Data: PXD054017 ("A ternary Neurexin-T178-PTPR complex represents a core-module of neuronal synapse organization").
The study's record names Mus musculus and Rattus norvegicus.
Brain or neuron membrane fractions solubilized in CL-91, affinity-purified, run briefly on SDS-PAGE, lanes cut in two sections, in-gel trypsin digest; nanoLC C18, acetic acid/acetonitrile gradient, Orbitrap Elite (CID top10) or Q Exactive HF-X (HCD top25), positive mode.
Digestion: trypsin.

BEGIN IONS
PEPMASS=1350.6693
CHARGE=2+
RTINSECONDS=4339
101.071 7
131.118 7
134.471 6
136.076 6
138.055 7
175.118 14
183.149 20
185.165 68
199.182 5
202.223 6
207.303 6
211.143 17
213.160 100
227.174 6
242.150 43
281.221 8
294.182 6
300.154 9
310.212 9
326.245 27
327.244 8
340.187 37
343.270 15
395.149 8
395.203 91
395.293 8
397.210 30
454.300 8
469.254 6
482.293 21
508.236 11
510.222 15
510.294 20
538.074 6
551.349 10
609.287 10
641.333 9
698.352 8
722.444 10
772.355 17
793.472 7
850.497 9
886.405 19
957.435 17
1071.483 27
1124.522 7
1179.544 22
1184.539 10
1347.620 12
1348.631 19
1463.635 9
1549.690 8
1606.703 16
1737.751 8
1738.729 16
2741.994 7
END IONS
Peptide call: VILQPLEGIMGSDYINANYVDGYR
Confidence in the match: firm
PTMs: none | Molecular formula: C121H186N30O38S | Calculated mass: 2699.3265 Da | Share of listed intensity explained: 72% | Bond coverage: 18 of 23 | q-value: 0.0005 | Stretches of unproven order: V1-I2, L6-E7, S12-D13, Y14-I15, G22-Y23
Peak annotations:
| m/z | ion |
|---|---|
| 175.118 | y1 |
| 395.203 | y3 |
| 510.222 | y4 |
| 609.287 | y5 |
| 772.355 | y6 |
| 886.405 | y7 |
| 957.435 | y8 |
| 1071.483 | y9 |
| 1347.620 | y11 |
| 1549.690 | y13 |
| 1606.703 | y14 |
| 1737.751 | y15 |
| 213.160 | b2 |
| 326.245 | b3 |
| 454.300 | b4 |
| 551.349 | b5 |
| 793.472 | b7 |
| 850.497 | b8 |
| 1179.544 | y21-NH3^2 |
| 185.165 | a2 |
| 183.149 | PL-CO internal |
| 211.143 | PL internal |
| 227.174 | IL internal |
| 242.150 | LQ internal |
| 300.154 | LEG internal |
| 340.187 | PLE internal |
| 641.333 | PLEGIM internal |
| 101.071 | imm Q |
| 136.076 | imm Y |
| 1348.631 | y11 13C |